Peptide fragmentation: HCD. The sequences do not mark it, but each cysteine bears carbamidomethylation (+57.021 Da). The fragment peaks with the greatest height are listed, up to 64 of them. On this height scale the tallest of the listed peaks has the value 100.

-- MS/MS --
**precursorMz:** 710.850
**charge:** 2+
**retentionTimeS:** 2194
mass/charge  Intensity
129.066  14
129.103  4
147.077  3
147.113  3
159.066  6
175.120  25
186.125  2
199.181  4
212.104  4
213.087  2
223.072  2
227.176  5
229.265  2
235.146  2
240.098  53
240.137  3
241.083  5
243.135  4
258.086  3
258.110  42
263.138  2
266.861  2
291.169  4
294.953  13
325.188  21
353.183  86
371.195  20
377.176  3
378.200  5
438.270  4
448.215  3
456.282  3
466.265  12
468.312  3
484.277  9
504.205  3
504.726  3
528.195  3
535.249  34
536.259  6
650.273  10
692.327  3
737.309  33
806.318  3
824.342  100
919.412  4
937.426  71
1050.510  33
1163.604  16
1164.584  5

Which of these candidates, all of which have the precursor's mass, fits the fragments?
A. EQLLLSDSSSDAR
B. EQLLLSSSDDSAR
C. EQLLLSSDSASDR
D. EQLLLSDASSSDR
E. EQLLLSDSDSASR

Candidate C. Matched b and y ions by option: 11 for A, 11 for B, 13 for C, 10 for D and 10 for E.

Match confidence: very high
Peak identities:
824.342 y8
353.183 b3-18
937.426 y9
240.098 b2-18
258.110 b2
535.249 y5
1050.510 y10
737.309 y7
175.120 y1
371.195 b3
1163.604 y11
466.265 b4-18
650.273 y6
484.277 b4
241.083 b2-17
227.176 int. LL
199.181 int. LL-28
919.412 y9-18
456.282 a4
377.176 y3
448.215 y4